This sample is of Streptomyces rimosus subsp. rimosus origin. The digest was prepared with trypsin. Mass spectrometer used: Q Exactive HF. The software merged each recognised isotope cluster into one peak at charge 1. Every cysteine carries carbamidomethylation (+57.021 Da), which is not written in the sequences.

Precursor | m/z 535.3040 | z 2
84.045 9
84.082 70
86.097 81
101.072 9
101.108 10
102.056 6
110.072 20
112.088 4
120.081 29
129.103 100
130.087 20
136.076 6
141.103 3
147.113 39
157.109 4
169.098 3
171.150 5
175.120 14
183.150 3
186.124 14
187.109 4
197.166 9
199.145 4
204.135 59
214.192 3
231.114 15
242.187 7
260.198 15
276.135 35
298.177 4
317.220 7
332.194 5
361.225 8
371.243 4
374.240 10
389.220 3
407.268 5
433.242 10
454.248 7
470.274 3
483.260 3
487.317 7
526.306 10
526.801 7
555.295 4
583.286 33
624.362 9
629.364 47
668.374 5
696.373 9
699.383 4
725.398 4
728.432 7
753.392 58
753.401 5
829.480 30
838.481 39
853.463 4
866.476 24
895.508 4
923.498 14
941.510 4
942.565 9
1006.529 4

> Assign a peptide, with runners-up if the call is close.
{"RAPEEIGIGK": 0.99}

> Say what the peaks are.
129.103 is y1-H2O, 86.097 is imm. L/I, 84.082 is imm. K-NH3, 204.135 is y2, 753.392 is b7, 147.113 is y1, 838.481 is a8, 583.286 is b5, 866.476 is b8, 130.087 is y1-NH3, 186.124 is y2-H2O, 923.498 is b9, 101.108 is imm. K, 374.240 is y4, 696.373 is b6, 84.045 is imm. E-H2O, 317.220 is y3, 102.056 is imm. E, 668.374 is a6, 112.088 is imm. R-NH3, 725.398 is a7, 187.109 is y2-NH3, 895.508 is a9